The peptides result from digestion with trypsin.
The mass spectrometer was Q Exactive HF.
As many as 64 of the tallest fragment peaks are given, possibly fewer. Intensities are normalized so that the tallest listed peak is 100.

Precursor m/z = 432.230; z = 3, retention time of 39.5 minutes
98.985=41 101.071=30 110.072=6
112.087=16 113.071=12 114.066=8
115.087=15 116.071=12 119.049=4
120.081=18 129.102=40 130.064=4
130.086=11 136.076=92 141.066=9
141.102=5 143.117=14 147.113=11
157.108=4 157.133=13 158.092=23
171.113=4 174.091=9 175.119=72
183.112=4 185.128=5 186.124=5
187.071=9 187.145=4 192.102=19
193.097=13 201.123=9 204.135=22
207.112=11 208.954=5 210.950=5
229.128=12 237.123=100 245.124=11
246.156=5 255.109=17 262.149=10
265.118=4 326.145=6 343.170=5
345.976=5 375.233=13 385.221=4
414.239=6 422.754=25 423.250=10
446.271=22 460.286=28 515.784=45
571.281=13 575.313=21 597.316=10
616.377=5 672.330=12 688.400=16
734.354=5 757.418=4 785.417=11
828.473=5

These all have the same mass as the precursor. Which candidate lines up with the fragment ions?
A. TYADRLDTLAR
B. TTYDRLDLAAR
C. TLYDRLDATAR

TYADRLDTLAR, labeled A. Ion matches (b and y): 9 for A, 3 for B and 3 for C.

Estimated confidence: 0.99
Peak labels:
mz,ion
237.123,a2
136.076,immonium Y
175.119,y1
515.784,y9^2
460.286,y4
422.754,y7^2
158.092,y1-NH3
575.313,y5
112.087,immonium R-NH3
688.400,y6
157.133,internal LA-CO
229.128,y2-NH3
597.316,y10^2
187.071,internal AD
414.239,y7-NH3^2
343.170,internal ADR
185.128,internal LA
246.156,y2
265.118,b2
385.221,internal DRL
157.108,y1-H2O